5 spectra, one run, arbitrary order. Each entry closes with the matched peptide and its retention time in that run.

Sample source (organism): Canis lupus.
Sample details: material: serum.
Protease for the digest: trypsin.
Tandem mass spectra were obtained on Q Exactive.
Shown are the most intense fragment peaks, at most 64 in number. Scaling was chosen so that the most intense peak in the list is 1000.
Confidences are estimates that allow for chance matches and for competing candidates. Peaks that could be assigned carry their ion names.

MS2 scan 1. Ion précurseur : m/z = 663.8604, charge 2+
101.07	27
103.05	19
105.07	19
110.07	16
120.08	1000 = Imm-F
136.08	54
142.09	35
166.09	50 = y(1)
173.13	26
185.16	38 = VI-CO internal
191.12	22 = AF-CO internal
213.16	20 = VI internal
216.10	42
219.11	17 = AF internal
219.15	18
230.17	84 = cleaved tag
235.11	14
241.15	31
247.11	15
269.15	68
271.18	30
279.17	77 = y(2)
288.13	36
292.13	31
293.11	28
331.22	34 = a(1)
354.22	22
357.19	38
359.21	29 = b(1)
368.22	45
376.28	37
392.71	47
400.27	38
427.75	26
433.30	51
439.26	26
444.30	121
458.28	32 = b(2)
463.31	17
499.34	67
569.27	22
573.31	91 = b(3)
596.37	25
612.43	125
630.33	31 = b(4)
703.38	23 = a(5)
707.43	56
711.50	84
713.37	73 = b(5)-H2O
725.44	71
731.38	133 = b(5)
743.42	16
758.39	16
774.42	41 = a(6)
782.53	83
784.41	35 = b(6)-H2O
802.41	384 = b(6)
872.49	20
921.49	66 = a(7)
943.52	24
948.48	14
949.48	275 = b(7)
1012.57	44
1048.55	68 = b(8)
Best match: [+229.1629]-EVDGTAFVIF
P(correct): 99%
Retention time: 108.0 min

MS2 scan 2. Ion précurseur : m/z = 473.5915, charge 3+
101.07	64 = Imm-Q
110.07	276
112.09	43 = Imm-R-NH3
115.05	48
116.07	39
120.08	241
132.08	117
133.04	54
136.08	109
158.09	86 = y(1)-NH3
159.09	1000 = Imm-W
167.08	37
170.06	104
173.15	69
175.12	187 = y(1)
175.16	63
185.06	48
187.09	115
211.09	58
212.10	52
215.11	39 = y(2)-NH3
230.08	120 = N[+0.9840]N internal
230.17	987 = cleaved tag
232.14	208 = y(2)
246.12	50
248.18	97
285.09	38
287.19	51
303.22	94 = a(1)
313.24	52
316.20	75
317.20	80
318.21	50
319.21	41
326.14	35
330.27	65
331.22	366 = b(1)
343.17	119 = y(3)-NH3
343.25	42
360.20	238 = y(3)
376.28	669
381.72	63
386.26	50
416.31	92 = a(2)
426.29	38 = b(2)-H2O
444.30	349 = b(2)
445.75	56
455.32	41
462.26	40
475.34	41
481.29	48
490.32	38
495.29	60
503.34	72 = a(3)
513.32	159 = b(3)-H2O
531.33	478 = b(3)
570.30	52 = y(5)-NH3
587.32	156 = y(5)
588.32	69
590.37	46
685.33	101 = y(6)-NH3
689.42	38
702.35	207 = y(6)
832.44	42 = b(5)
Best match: [+229.1629]-TISWN[+0.9840]NLQGR
P(correct): 99%
Retention time: 69.5 min

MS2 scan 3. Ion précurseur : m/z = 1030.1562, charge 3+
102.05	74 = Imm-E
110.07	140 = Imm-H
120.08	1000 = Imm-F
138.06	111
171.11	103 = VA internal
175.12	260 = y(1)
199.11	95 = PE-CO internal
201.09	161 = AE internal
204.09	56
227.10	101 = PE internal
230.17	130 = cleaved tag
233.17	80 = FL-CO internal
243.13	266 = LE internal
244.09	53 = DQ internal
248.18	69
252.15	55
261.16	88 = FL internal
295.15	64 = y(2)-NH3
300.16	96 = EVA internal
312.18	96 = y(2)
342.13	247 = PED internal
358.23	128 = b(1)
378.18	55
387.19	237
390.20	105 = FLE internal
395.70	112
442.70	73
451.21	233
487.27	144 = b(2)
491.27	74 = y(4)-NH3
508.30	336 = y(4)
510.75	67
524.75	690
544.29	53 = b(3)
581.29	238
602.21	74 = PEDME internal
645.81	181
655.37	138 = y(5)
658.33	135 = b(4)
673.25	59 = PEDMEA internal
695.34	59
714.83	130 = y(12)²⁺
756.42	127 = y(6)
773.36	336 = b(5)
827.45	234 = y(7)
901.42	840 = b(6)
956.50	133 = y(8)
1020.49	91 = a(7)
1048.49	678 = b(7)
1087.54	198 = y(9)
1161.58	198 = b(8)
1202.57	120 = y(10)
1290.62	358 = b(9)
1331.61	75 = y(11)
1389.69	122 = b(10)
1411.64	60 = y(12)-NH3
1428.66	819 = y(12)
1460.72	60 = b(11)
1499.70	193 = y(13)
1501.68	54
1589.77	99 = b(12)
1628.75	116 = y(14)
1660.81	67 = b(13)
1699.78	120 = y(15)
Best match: [+229.1629]-QEGNDQFLEVAEAPEDMEATFPVHR
P(correct): 99%
Retention time: 85.7 min

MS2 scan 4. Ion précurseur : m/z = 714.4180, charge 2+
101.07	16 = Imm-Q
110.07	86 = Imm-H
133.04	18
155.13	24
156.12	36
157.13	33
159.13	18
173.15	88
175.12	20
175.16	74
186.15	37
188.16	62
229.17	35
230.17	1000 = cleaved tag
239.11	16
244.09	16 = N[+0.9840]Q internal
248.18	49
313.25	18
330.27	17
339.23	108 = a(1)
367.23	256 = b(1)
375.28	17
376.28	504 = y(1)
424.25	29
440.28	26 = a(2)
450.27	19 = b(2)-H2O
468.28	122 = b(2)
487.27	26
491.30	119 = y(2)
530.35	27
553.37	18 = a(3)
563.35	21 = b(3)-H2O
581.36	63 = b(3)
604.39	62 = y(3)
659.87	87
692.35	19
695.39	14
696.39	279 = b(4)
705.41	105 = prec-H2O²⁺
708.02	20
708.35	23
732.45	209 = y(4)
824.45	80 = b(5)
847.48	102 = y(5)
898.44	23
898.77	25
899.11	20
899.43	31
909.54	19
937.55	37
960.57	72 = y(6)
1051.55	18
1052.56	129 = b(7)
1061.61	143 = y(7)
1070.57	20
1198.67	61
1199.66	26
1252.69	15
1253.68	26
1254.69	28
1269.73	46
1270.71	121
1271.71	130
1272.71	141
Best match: [+229.1629]-HTLN[+0.9840]QIDK[+229.1629]
P(correct): 99%
Retention time: 50.3 min

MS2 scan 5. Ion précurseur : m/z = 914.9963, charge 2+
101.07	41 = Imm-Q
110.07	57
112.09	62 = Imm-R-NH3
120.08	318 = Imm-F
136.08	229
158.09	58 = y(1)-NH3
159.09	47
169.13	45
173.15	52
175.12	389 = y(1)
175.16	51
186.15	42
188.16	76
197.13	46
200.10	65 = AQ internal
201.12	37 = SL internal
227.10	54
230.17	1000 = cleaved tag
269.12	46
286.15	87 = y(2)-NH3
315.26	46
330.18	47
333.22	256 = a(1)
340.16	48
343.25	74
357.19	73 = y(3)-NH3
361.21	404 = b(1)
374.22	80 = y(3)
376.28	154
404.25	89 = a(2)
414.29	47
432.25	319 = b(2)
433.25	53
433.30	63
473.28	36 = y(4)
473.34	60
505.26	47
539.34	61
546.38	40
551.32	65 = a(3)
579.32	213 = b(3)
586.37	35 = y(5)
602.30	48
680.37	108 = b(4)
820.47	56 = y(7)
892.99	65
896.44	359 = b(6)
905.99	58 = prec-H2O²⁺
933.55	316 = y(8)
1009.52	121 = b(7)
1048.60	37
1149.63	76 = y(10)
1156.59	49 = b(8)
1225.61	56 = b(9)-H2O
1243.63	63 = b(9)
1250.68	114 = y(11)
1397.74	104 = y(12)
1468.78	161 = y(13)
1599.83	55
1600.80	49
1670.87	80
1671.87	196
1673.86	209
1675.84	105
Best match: [+229.1629]-MAFTTDLFSLVAQR
P(correct): 99%
Retention time: 104.2 min